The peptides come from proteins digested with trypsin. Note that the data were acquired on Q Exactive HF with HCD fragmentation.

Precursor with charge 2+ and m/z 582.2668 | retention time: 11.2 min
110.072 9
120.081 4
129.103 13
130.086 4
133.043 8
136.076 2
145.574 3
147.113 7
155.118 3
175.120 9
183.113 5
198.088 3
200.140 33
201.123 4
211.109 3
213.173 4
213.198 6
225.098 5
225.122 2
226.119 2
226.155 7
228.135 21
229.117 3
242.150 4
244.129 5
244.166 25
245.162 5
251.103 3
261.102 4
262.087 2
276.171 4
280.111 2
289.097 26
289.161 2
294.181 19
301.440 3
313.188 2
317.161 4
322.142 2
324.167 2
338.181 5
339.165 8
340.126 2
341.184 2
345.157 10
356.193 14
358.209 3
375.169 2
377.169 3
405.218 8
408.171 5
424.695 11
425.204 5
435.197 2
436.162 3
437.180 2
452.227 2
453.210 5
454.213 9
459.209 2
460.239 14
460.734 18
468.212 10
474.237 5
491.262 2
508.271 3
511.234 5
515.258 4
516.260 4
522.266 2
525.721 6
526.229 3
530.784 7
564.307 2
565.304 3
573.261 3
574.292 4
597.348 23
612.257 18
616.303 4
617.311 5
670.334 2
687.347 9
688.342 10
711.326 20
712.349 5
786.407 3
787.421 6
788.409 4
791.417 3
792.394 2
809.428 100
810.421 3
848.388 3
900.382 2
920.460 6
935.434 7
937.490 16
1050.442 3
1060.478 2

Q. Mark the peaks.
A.
y1 +R	175.120
y2 +N	289.161
y3 +Y	452.227
y4 +C(cam)	612.257
y5 +V	711.326
y6 +H	848.388
y6^2	424.695
y7 +S	935.434
y7^2	468.212
y8 +D	1050.442
y8^2	525.721
b2 +ID	229.117
b4 +SH	453.210
y7-H2O^2	459.209
b2-H2O	211.109
b4-H2O	435.197
a2	201.123
precursor-H2O^2	573.261
imm H	110.072
imm C(cam)	133.043
imm Y	136.076

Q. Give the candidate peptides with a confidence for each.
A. IDSHVC(cam)YNR (prob. 99%)

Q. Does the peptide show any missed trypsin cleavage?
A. None present.

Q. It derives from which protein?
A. Integrin beta (itgb2, E7FCN5), residues 582 to 590.

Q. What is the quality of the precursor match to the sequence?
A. The mass error is +0.1 ppm, as the calculated m/z is 582.2667.

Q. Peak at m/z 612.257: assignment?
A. That's y4 at m/z 612.257, in other words the last 4 residues (CYNR), charge 1+.